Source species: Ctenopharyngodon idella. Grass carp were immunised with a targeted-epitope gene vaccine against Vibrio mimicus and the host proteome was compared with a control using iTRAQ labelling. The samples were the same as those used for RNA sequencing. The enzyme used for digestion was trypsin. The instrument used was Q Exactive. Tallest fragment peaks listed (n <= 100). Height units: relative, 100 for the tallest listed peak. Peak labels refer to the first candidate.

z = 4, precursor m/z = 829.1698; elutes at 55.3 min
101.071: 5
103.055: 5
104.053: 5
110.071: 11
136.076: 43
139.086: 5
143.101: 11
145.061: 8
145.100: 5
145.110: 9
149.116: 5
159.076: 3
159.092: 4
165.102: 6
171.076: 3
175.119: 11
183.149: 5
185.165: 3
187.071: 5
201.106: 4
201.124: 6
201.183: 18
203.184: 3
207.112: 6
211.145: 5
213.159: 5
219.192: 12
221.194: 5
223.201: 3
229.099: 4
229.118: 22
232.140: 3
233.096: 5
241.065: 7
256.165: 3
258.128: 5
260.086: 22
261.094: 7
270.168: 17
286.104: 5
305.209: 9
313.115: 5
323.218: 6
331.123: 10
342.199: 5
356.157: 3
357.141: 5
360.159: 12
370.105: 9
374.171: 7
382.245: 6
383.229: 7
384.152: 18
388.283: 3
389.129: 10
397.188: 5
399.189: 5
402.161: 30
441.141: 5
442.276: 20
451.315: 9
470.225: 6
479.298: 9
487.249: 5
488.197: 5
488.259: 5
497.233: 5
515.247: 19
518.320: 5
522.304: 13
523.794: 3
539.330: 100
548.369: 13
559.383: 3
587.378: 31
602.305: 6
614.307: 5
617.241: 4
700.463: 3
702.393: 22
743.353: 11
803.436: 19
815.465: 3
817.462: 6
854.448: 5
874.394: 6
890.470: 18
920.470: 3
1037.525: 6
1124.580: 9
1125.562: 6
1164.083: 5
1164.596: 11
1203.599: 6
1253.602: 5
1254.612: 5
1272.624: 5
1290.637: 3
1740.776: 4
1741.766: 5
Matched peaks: y1 (175.119), y2 (232.140), y4 (442.276), y5 (539.330), y5++ (270.168), y6 (702.393), y7 (803.436), y8 (890.470), y9 (1037.525), y10 (1124.580), y11 (1253.602), y15 (1740.776), y18++ (1164.083), b2 (145.061), b3 (260.086), b4 (331.123), b5 (402.161), b6 (515.247), b7 (614.307), b8 (743.353), b9 (874.394), y5-NH3 (522.304), b4-H2O (313.115), b5-H2O (384.152), b6-H2O (497.233), b20-H2O++ (1203.599), a6 (487.249), DA-CO internal (159.076), IP-CO internal (183.149), IV-CO internal (185.165), DA internal (187.071), PM-CO internal (201.106), VE-CO internal (201.124), IP internal (211.145), IV internal (213.159), PM internal (229.099), VE internal (229.118), AAI internal (256.165), IVE internal (342.199), VEM internal (360.159), EMI internal (374.171), PMC[Carbamidomethyl] internal (389.129), PMC[Carbamidomethyl]V internal (488.197), PGK[iTRAQ8plex] internal (587.378), PMC[Carbamidomethyl]VE internal (617.241), IPGK[iTRAQ8plex] internal (700.463), imm(M) (104.053), imm(Y) (136.076), y11 M+1 (1254.612), y15 M+1 (1741.766)
Peptide call: SGDAAIVEMIPGK[iTRAQ8plex]PMC[Carbamidomethyl]VESFSTYPPLGR
Chance of being right: 99%
Modifications: an iTRAQ 8-plex tag on K13 and carbamidomethylation on C16
Monoisotopic mass: 3312.6499 Da
Precursor mass error: +0.0 ppm
Share of listed intensity explained: 66%
Bond coverage: 20 of 27
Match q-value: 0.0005
From protein: Elongation factor 1-alpha (EF-1a, F8QMS8)
Residues: 383-410
Organism: Ctenopharyngodon idella
Order not shown by the fragments: S1-G2, P11-K13, P14-V17, P25-L26